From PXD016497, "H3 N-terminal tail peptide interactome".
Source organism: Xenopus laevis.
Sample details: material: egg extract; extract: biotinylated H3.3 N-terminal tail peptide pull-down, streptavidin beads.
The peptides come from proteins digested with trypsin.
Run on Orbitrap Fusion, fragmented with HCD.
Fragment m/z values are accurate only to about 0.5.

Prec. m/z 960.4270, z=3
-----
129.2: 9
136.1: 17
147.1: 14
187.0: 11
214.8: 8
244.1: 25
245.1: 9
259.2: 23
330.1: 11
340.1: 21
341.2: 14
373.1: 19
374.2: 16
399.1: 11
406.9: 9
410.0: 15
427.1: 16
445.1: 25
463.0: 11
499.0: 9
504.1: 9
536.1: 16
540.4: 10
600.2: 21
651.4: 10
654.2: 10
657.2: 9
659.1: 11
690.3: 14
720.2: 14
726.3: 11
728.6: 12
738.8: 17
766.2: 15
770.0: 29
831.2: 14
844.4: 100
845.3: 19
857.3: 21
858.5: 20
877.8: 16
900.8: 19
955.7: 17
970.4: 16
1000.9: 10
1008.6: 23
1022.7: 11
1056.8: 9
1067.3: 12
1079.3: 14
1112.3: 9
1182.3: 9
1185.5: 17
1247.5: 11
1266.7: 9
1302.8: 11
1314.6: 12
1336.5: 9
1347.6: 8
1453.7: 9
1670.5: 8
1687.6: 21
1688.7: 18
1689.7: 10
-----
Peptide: SGNADVYENEIPGGQYTNLHFQAHSM
Confidence: highly likely
Intensity explained: 40%
Termini: one end was not made by the enzyme
Order not fixed by the main ion series: S1-A4, D5-E8, N9-E10, P12-G14, T17-N18, F21-M26
Ions assigned:
y6 720.2
y7 857.3
y8 970.4
y10 1185.5
y12++ 738.8
y15 1687.6
y15++ 844.4
y16++ 900.8
y18++ 1022.7
b4 330.1
b10 1079.3
b15++ 766.2
b18++ 955.7
y22-H2O++ 1266.7
b7-NH3 690.3
b5-H2O or y4-H2O 427.1
y4 or b5 445.1
immonium Y 136.1
y15 isotope 1688.7